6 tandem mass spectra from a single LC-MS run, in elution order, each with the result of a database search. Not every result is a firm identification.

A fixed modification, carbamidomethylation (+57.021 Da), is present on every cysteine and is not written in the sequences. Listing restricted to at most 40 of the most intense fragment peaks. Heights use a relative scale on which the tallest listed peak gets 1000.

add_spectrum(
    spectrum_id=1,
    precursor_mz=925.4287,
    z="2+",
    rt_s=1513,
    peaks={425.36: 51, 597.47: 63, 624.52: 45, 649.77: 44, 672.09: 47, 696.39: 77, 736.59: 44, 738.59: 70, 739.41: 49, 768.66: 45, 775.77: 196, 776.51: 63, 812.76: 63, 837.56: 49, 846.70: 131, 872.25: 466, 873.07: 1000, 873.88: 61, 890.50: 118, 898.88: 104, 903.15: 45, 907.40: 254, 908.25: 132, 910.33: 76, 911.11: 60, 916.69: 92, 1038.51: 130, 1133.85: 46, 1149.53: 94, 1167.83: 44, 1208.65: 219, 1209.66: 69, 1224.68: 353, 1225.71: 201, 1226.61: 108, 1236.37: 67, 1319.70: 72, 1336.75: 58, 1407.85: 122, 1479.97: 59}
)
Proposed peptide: SAGGGIAQGLMGNAQEM(+15.99)NK (80%) or SAGGGIAQGLM(+15.99)GNAQEMNK (10%)
Interpreted peaks under the best match:
m/z 736.59: y6
m/z 907.40: y8
m/z 1038.51: y9
m/z 1208.65: y11
m/z 1336.75: y12
m/z 1407.85: y13
m/z 846.70: y17++
m/z 812.76: b10
m/z 890.50: y8-NH3
m/z 1319.70: y12-NH3
m/z 837.56: y17-H2O++
m/z 873.07: y18-H2O++
m/z 425.36: b6-H2O
m/z 624.52: b8-H2O
m/z 1167.83: b14-H2O
m/z 916.69: precursor-H2O++
m/z 908.25: y8 isotope
m/z 1209.66: y11 isotope

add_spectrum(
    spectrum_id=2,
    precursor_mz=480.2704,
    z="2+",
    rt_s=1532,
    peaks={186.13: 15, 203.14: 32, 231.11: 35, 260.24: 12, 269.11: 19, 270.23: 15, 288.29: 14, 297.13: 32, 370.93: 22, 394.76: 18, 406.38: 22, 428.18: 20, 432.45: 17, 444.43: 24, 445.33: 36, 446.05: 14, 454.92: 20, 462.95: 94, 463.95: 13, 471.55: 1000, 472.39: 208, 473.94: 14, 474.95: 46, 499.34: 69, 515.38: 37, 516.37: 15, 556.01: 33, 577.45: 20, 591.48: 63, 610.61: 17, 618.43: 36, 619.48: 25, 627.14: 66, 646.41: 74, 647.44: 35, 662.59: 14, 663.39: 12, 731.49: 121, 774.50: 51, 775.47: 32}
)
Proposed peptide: ANGAMAALLK (99%)
Calculated monoisotopic mass: 958.5270 Da | Matched intensity: 56% | Cleavages seen: 5 of 9
Interpreted peaks:
m/z 260.24: y2
m/z 444.43: y4
m/z 515.38: y5
m/z 646.41: y6
m/z 774.50: y8
m/z 297.13: b4-NH3
m/z 428.18: b5-NH3
m/z 499.34: b6-NH3
m/z 471.55: precursor-H2O++
m/z 647.44: y6 isotope
m/z 775.47: y8 isotope

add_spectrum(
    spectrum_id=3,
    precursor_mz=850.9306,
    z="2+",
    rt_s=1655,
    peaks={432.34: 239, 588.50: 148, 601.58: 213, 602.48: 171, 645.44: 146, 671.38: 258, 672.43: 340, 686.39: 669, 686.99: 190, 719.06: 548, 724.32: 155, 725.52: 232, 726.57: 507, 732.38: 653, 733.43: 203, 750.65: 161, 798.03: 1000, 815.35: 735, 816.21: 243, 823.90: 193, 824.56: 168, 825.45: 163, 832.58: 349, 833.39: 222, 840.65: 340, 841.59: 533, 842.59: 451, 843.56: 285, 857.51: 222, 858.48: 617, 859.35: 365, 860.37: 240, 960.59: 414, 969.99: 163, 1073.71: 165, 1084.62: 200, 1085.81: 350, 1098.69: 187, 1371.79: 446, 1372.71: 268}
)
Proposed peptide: NSGAPNSLDISGGVGSLR (90%)
Calculated monoisotopic mass: 1699.8489 Da | Matched intensity: 32% | Cleavages seen: 8 of 17
Interpreted peaks:
m/z 432.34: y4
m/z 588.50: y6
m/z 645.44: y7
m/z 732.38: y8
m/z 960.59: y10
m/z 1073.71: y11
m/z 1371.79: y14
m/z 686.39: y14++
m/z 750.65: y16++
m/z 724.32: b8-NH3
m/z 841.59: precursor-H2O++
m/z 733.43: y8 isotope
m/z 1372.71: y14 isotope

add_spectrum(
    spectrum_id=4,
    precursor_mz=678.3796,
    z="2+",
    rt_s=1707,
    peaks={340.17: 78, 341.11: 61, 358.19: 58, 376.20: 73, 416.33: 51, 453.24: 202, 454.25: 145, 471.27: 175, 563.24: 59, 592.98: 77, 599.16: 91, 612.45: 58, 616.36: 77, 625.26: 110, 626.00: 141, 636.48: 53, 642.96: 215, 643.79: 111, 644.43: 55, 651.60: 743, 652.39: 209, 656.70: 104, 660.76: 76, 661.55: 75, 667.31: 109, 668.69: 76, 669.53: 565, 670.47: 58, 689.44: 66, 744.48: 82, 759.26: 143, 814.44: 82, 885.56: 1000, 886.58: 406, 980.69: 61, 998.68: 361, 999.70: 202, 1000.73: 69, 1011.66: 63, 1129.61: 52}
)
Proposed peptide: GNSVLPVTLVNDK (90%)
Calculated monoisotopic mass: 1354.7456 Da | Matched intensity: 51% | Cleavages seen: 5 of 12
Interpreted peaks:
m/z 376.20: y3
m/z 689.44: y6
m/z 885.56: y8
m/z 998.68: y9
m/z 592.98: y11++
m/z 471.27: b5
m/z 667.31: b7
m/z 340.17: b4-H2O
m/z 453.24: b5-H2O
m/z 669.53: precursor-H2O++
m/z 886.58: y8 isotope
m/z 999.70: y9 isotope

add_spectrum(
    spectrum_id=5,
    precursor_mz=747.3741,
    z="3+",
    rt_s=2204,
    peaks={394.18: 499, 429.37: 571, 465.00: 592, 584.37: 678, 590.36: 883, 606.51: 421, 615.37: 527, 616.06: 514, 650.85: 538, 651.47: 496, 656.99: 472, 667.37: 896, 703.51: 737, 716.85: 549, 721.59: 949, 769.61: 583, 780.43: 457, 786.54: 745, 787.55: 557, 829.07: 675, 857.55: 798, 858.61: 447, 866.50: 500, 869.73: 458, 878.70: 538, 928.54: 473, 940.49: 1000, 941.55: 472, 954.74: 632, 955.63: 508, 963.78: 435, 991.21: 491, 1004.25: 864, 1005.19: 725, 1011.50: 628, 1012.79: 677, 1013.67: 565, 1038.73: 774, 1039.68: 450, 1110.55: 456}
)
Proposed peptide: SQVGLVTCTAIDEYLDNTIK (90%)
Calculated monoisotopic mass: 2239.1042 Da | Matched intensity: 29% | Cleavages seen: 9 of 19
Interpreted peaks:
m/z 590.36: y5
m/z 703.51: y6
m/z 866.50: y7
m/z 1110.55: y9
m/z 829.07: y14++
m/z 878.70: y15++
m/z 963.78: y17++
m/z 584.37: b6
m/z 769.61: b14++
m/z 940.49: b17++
m/z 991.21: b18++

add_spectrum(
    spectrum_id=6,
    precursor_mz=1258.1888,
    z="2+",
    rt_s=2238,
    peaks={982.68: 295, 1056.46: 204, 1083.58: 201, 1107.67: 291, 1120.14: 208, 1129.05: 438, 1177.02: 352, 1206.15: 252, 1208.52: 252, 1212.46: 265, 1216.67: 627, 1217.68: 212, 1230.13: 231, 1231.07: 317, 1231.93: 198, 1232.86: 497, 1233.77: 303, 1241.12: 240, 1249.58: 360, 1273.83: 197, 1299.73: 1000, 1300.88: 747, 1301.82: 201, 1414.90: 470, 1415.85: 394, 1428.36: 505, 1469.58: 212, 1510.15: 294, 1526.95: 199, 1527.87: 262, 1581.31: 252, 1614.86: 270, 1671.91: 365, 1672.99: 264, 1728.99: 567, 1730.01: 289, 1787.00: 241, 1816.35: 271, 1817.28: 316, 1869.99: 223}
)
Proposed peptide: AIVGVLFSGGSLDGPGGSTITQQLIK (90%)
Calculated monoisotopic mass: 2514.3694 Da | Matched intensity: 49% | Cleavages seen: 7 of 25
Interpreted peaks:
m/z 1299.73: y13
m/z 1414.90: y14
m/z 1527.87: y15
m/z 1614.86: y16
m/z 1671.91: y17
m/z 1728.99: y18
m/z 1216.67: b13
m/z 1273.83: b14
m/z 1107.67: y23-H2O++
m/z 1083.58: b12-H2O
m/z 1249.58: precursor-H2O++
m/z 1217.68: b13 isotope
m/z 1300.88: y13 isotope
m/z 1415.85: y14 isotope
m/z 1672.99: y17 isotope
m/z 1730.01: y18 isotope

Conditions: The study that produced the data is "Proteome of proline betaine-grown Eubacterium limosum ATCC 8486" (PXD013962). The sample comes from Eubacterium limosum. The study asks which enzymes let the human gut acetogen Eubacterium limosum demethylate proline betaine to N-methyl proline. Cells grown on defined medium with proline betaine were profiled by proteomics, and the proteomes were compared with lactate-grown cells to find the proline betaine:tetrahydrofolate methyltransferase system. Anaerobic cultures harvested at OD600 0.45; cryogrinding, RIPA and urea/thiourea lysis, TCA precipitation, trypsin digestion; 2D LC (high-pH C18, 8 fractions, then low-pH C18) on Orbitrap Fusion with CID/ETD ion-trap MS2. Conditions of this sample: strain: ATCC 8486; material: cells; medium: defined medium with 50 mM proline betaine; treatment: growth substrate proline betaine. The protease here was trypsin. Data were collected on Orbitrap Fusion. Fragment masses are of low resolution, good to about 0.5 m/z.